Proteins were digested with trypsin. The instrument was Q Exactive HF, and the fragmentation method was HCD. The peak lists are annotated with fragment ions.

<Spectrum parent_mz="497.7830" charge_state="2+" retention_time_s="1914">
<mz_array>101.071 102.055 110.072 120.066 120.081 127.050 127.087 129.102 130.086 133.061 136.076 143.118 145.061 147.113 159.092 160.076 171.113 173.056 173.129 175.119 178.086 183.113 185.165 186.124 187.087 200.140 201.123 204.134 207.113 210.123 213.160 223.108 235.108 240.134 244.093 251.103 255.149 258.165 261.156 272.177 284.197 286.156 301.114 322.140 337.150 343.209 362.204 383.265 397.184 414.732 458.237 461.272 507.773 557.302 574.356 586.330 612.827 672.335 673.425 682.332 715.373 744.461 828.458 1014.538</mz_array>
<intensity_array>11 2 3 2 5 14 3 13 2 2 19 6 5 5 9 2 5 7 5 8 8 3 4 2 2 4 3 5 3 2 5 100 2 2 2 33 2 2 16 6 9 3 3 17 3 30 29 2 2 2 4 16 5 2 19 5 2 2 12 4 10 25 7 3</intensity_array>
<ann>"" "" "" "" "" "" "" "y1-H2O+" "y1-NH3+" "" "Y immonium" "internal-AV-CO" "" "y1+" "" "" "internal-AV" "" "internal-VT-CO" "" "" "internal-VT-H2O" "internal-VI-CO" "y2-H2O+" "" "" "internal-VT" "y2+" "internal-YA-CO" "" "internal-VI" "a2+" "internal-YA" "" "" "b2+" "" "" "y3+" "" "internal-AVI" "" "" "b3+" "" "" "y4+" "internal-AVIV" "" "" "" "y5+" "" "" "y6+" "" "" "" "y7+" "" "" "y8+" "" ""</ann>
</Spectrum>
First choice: SYAVIVTGGK (99%)
Mods: none | Elemental formula: C45H75N11O14 | Calculated mass: 993.5495 Da | Precursor mass error: +2.0 ppm | Matched intensity: 65% | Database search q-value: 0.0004 | Measured neutral mass: 993.551 Da